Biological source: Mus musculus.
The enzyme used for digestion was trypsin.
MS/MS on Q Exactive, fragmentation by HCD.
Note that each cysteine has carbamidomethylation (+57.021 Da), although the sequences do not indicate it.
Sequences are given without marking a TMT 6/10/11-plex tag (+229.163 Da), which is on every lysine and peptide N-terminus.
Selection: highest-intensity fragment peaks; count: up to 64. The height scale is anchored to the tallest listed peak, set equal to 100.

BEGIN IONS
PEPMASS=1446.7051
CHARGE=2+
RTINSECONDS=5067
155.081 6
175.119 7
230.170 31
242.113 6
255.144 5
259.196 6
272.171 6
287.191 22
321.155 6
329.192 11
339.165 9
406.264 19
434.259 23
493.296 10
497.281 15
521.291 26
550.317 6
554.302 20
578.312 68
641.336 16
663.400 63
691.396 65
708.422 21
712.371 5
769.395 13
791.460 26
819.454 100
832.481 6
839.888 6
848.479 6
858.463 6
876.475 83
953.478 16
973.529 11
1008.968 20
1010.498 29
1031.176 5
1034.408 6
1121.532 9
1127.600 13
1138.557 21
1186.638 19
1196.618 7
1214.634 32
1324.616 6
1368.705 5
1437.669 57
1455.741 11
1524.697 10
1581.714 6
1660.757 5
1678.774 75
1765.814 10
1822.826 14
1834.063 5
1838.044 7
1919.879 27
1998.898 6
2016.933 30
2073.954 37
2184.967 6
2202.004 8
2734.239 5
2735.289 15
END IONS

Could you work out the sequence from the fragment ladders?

Converting the precursor at m/z 1446.7051 (2+) to neutral mass gives 2891.396 Da.

Series: y; read from: C-terminus; start: water plus a proton (19.018):
y1 175.119: +156.101 = R
y2 272.171: +97.052 = P
y3 329.192: +57.021 = G
y5 497.281: +168.089 = possibly A + P
y6 554.302: +57.021 = G
y7 641.336: +87.034 = S
y8 712.371: +71.035 = A
y9 769.395: +57.024 = G
y11 953.478: +184.083 = possibly P + S
y12 1010.498: +57.020 = G
y13 1138.557: +128.059 = Q
y15 1324.616: +186.059 = possibly A + D, or E + G
y16 1437.669: +113.053 = P(+15.99)
y17 1524.697: +87.028 = S
y18 1581.714: +57.017 = G
y19 1678.774: +97.060 = P
y20 1765.814: +87.040 = S
y21 1822.826: +57.012 = G
y22 1919.879: +97.053 = P
y23 2016.933: +97.054 = P
y24 2073.954: +57.021 = G
y25 2202.004: +128.050 = Q
Step from the last y ion to MH+: 690.40 = residues left unassigned

Beginning at a proton (1.007), read the b ions from the N-terminus:
b1 287.191: +286.184 = G with the terminal +229.16
b2 434.259: +147.068 = F
b3 521.291: +87.032 = S
b4 578.312: +57.021 = G
b5 691.396: +113.084 = L/I
b6 819.454: +128.058 = Q
b7 876.475: +57.021 = G
b8 973.529: +97.054 = P
b10 1127.600: +154.071 = possibly G + P
b11 1214.634: +87.034 = S
b13 1368.705: +154.071 = possibly G + P
b14 1455.741: +87.036 = S

Together the steps give GFSGLQGPPGSPGSP(+15.99)<gap 186.059>QG<gap 184.083>GASG<gap 168.089>GPR, with each open stretch written as its mass. Read L as L or I.

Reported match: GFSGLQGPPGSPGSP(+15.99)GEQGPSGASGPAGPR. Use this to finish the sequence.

186.059 = GE (calculated 186.064)
184.083 = PS (calculated 184.085)
168.089 = PA (calculated 168.090)
Whole peptide: calculated 2891.400 Da, measured 2891.396.

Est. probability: 0.90
Peak annotations: int GP at 155.08; y1 at 175.12; intact tag at 230.17; int PGS at 242.11; y2-NH3 at 255.14; a1 at 259.20; y2 at 272.17; b1 at 287.19; y3 at 329.19; int PPGS at 339.17; a2 at 406.26; b2 at 434.26; a3 at 493.30; y5 at 497.28; b3 at 521.29; a4 at 550.32; y6 at 554.30; b4 at 578.31; y7 at 641.34; a5 at 663.40; b5 at 691.40; y8 at 712.37; y9 at 769.40; a6 at 791.46; b6 at 819.45; y19 2+ at 839.89; a7 at 848.48; b7-H2O at 858.46; b7 at 876.48; y11 at 953.48; b8 at 973.53; y23 2+ at 1008.97; y12 at 1010.50; y13-NH3 at 1121.53; b10 at 1127.60; y13 at 1138.56; a11 at 1186.64; b11-H2O at 1196.62; b11 at 1214.63; y15 at 1324.62; b13 at 1368.71; y16 at 1437.67; b14 at 1455.74; y17 at 1524.70; y18 at 1581.71; y19-H2O at 1660.76; y19 at 1678.77; y20 at 1765.81; y21 at 1822.83; y22 at 1919.88; y23 at 2016.93; y24 at 2073.95; y25-NH3 at 2184.97; y25 at 2202.00